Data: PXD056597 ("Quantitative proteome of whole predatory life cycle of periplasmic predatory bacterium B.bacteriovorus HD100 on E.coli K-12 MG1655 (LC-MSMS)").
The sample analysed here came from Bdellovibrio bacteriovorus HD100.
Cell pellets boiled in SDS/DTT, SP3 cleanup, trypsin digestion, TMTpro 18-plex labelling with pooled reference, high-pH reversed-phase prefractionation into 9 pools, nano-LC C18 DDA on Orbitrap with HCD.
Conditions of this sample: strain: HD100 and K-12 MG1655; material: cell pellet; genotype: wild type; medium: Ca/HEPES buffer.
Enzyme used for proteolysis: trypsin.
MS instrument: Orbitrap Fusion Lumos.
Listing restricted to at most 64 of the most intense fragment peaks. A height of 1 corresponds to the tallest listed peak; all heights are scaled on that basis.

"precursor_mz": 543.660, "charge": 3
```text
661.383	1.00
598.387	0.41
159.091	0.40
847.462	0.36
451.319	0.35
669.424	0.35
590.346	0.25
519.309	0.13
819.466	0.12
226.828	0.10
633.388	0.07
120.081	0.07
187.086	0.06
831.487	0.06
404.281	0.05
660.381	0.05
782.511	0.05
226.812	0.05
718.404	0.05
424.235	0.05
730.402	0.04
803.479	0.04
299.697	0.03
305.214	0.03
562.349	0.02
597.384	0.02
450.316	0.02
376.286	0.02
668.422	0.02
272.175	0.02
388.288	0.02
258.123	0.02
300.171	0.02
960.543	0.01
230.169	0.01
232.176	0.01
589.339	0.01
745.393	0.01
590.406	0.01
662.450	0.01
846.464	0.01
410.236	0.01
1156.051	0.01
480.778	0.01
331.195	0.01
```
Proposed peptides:
1. (tmtpro)-VDAAWLAFK(tmtpro), probability 99%
Elemental formula: C66[13C]14H123N13[15N]4O18 | Bond coverage: 8 of 8 | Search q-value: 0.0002 | Taxon: Bdellovibrio bacteriovorus
Marked peaks:
m/z 451.32: y1
m/z 598.39: y2
m/z 299.70: y2²⁺
m/z 669.42: y3
m/z 782.51: y4
m/z 404.28: b1
m/z 519.31: b2
m/z 590.35: b3
m/z 661.38: b4
m/z 847.46: b5
m/z 960.54: b6
m/z 376.29: a1
m/z 562.35: a3
m/z 633.39: a4
m/z 819.47: a5
m/z 258.12: int(AW)
m/z 272.18: int(WL-CO)
m/z 300.17: int(WL)
m/z 120.08: imm. F
m/z 159.09: imm. W
m/z 305.21: whole tag